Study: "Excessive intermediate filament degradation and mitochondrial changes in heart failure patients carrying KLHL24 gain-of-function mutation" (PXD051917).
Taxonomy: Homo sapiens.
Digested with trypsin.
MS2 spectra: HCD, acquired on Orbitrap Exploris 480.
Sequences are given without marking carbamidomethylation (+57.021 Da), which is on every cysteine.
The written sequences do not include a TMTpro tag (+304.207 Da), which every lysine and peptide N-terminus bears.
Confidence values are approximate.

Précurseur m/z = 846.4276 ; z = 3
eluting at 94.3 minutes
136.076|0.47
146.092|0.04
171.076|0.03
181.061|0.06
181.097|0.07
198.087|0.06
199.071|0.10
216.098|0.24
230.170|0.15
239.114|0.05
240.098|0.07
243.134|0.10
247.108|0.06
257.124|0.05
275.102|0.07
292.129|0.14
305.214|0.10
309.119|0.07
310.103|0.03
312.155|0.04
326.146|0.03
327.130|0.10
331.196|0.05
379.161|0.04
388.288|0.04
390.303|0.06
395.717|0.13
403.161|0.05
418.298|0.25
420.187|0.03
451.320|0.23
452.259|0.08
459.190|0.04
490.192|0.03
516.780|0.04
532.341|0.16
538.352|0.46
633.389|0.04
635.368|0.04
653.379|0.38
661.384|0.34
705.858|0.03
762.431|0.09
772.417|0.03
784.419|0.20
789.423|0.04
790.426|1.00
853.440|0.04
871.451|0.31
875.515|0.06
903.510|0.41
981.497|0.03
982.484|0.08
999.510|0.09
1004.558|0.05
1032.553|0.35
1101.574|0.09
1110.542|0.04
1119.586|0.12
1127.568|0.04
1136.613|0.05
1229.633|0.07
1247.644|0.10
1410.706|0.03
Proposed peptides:
1. INEELESQYQQSMDSK (prob. 99%)
PTMs: only the fixed ones
Chemical formula: C95[13C]14H175N23[15N]4O39S
Monoisotopic mass: 2536.2612 Da
Precursor error: -0.1 ppm
Protein's organism: Homo sapiens
Neutral mass: 2536.261 Da
What each peak is:
m/z 136.076: Imm-Y
m/z 198.087: internal SQ-H2O
m/z 216.098: internal SQ
m/z 243.134: internal EL
m/z 257.124: internal QQ
m/z 292.129: internal QY
m/z 305.214: cleaved tag
m/z 379.161: internal SQY
m/z 390.303: a1
m/z 418.298: b1
m/z 420.187: internal QYQ
m/z 451.320: y1
m/z 532.341: b2
m/z 538.352: y2
m/z 633.389: a3
m/z 635.368: y3-H2O
m/z 653.379: y3
m/z 661.384: b3
m/z 762.431: a4
m/z 772.417: b4-H2O
m/z 784.419: y4
m/z 790.426: b4
m/z 853.440: y5-H2O
m/z 871.451: y5
m/z 875.515: a5
m/z 903.510: b5
m/z 981.497: y6-H2O
m/z 982.484: y6-NH3
m/z 999.510: y6
m/z 1004.558: a6
m/z 1032.553: b6
m/z 1101.574: b7-H2O
m/z 1110.542: y7-NH3
m/z 1119.586: b7
m/z 1127.568: y7
m/z 1229.633: b8-H2O
m/z 1247.644: b8
m/z 1410.706: b9